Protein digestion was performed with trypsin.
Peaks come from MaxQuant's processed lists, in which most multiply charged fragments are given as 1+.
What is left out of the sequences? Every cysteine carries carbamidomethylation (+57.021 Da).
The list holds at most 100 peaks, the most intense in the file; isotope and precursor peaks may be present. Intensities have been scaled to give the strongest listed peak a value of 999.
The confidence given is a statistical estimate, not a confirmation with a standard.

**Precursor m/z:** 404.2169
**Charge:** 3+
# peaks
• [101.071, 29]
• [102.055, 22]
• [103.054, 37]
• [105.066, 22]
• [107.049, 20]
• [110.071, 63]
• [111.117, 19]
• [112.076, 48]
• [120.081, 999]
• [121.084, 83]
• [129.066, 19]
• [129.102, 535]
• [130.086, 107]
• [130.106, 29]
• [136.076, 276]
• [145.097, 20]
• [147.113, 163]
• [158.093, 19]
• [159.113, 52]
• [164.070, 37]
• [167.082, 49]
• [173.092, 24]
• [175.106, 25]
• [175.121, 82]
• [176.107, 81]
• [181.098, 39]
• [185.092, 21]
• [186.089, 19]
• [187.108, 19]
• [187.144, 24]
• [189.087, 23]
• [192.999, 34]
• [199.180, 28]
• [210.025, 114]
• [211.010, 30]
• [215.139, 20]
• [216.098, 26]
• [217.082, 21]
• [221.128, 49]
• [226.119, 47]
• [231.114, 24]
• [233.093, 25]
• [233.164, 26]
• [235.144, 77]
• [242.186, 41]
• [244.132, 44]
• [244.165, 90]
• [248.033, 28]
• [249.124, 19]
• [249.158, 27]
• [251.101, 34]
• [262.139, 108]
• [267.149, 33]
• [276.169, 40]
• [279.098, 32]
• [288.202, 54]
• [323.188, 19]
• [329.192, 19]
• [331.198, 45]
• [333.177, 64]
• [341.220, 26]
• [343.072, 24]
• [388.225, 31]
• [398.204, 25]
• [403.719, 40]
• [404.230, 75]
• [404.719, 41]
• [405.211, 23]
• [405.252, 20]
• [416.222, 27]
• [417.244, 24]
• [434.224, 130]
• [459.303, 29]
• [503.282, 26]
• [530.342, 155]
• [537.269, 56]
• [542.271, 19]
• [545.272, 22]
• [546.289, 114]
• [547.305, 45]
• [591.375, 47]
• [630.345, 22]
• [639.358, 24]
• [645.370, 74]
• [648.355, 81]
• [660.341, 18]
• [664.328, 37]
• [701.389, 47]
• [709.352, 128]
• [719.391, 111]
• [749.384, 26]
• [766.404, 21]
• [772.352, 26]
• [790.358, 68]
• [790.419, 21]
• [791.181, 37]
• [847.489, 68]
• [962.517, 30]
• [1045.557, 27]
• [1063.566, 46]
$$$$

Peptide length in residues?
The peptide is 11 residues long.

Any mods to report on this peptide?
Modifications to report: none.

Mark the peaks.
147.11 y1 +K | 262.14 y2 +D | 333.18 y3 +A | 434.22 y4 +T | 547.31 y5 +L | 648.36 y6 +T | 719.39 y7 +A | 847.49 y8 +K | 962.52 y9 +D | 1063.57 y10 +T | 249.12 b2 +FT | 664.33 b6 | 129.10 y1-18 | 130.09 y1-17 | 244.13 y2-18 | 630.35 y6-18 | 701.39 y7-18 | 1045.56 y10-18 | 231.11 b2-18 | 545.27 b5-18 | 221.13 a2 | 120.08 imm(F) | 121.08 imm(F) M+1 | 130.11 y1-18 M+1

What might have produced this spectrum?
FTDKATLTADK
Est. probability: 0.99

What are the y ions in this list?
y1, y2, y3, y4, y5, y6, y7, y8, y9 and y10.